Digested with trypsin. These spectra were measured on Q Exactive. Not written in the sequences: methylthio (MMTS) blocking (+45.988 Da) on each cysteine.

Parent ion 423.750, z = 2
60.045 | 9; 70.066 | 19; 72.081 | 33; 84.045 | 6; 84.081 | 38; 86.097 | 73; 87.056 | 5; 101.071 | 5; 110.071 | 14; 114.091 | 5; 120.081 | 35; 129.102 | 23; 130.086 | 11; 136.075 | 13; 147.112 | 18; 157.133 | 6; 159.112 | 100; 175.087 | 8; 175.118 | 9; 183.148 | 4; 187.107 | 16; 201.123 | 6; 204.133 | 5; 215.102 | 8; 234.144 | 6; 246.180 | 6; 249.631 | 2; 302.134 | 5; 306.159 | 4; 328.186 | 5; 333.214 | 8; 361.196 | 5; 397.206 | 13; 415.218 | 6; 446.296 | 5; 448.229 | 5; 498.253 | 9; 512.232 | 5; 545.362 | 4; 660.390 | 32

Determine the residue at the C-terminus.
Lysine (K).

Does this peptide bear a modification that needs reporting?
No modification to report.

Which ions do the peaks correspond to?
159.112 [a2+] | 86.097 [immonium L/I] | 84.081 [immonium K-NH3] | 72.081 [immonium V] | 660.390 [y6+] | 129.102 [y1-H2O+] | 147.112 [y1+] | 187.107 [b2+] | 130.086 [y1-NH3+] | 60.045 [a1+] | 333.214 [y3+] | 215.102 [int. VD] | 201.123 [int. LS] | 415.218 [int. DVLS] | 246.180 [y2+] | 446.296 [y4+] | 328.186 [int. DVL] | 302.134 [b3+] | 545.362 [y5+]

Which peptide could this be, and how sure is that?
SVDVLSVK, confident

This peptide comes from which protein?
Protein COS6 (COS6, P53344), residues 11 to 18.

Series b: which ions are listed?
b2 and b3.

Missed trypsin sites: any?
Zero.